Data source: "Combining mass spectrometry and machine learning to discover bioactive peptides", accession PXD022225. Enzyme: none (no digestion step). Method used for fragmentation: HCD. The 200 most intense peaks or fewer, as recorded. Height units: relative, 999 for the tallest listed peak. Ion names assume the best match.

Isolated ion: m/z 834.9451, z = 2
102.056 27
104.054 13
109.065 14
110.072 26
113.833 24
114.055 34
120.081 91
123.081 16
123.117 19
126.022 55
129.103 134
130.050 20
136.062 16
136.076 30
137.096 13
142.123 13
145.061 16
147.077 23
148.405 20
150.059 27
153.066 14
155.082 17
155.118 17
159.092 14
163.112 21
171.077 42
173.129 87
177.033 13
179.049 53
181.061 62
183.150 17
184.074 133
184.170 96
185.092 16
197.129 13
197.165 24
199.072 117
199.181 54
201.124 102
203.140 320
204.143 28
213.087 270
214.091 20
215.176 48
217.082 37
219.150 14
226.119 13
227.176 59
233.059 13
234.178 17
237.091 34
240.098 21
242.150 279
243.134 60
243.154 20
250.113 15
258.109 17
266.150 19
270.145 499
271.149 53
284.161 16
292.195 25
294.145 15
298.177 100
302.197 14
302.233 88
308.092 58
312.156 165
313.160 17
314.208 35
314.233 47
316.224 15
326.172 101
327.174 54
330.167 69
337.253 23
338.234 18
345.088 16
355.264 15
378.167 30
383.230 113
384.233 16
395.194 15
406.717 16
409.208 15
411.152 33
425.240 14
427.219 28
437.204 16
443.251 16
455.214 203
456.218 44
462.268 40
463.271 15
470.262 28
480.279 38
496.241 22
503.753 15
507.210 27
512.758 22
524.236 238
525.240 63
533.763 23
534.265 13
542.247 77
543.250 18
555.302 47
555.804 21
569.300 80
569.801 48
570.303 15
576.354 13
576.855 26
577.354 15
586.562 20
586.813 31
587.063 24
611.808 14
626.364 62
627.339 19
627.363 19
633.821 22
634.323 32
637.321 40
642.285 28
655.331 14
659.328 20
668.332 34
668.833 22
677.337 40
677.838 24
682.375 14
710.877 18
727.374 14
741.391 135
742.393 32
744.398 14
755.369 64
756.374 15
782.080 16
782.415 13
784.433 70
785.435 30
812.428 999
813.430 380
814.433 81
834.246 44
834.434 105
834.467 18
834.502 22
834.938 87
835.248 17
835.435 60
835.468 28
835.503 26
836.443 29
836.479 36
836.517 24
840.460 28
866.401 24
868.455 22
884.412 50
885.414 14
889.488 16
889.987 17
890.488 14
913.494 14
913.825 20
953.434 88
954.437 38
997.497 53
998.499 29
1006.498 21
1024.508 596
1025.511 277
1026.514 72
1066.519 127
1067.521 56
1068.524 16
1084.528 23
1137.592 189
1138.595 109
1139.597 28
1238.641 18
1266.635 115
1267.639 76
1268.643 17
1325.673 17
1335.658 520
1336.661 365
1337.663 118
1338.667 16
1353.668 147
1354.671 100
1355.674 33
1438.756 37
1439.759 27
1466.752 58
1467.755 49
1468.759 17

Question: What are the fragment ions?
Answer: 812.43: b(8); 1024.51: b(10); 1335.66: b(13)-H2O; 270.15: b(3); 813.43: b(8) isotope; 1336.66: b(13)-H2O isotope; 203.14: y(2); 242.15: a(3); 1025.51: b(10) isotope; 213.09: PD internal; 455.21: PDIE internal; 1137.59: b(11); 312.16: IES-H2O internal; 1353.67: b(13); 741.39: b(7); 1337.66: b(13)-H2O 2nd isotope; 199.07: ES-H2O internal; 1266.64: b(12); 383.23: b(4); 1138.60: b(11) isotope; 201.12: LS internal; 326.17: PDI internal; 1354.67: b(13) isotope; 173.13: LS-CO internal; 814.43: b(8) 2nd isotope; 569.30: b(11)^2+; 542.25: PDIES internal; 1267.64: b(12) isotope; 1026.51: b(10) 2nd isotope; 784.43: a(8); 330.17: IES internal; 626.36: b(6); 243.13: IE internal; 227.18: IL internal; 1466.75: b(14); 199.18: IL-CO internal; 271.15: b(3) isotope; 1467.76: b(14) isotope; 569.80: b(11)^2+ isotope; 456.22: PDIE internal isotope; 171.08: b(2); 677.34: b(13)^2+; 217.08: ES internal; 1438.76: a(14); 314.21: SIL internal; 668.33: b(13)-H2O^2+; 114.06: b(1); 1355.67: b(13) 2nd isotope; 742.39: b(7) isotope; 634.32: b(12)^2+ isotope; 785.44: a(8) isotope; 1139.60: b(11) 2nd isotope; 204.14: y(2) isotope; 470.26: b(5); 1439.76: a(14) isotope; 102.06: imm E; 677.84: b(13)^2+ isotope; 633.82: b(12)^2+; 668.83: b(13)-H2O^2+ isotope; 512.76: b(10)^2+; 1006.50: b(10)-H2O; 214.09: PD internal isotope; 243.15: a(3) isotope; 627.36: b(6) isotope; 1238.64: a(12); 543.25: PDIES internal isotope; 1325.67: a(13); 313.16: IES-H2O internal isotope; 1268.64: b(12) 2nd isotope; 1468.76: b(14) 2nd isotope; 443.25: IESI internal; 185.09: PD-CO internal; 384.23: b(4) isotope; 406.72: b(8)^2+; 1338.67: b(13)-H2O 3rd isotope; 316.22: y(3); 570.30: b(11)^2+ 2nd isotope; 503.75: b(10)-H2O^2+; 153.07: b(2)-H2O; 655.33: PDIESI internal

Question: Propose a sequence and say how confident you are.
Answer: [Acetyl]-AGVLSRDAPDIESILA (prob. 99%)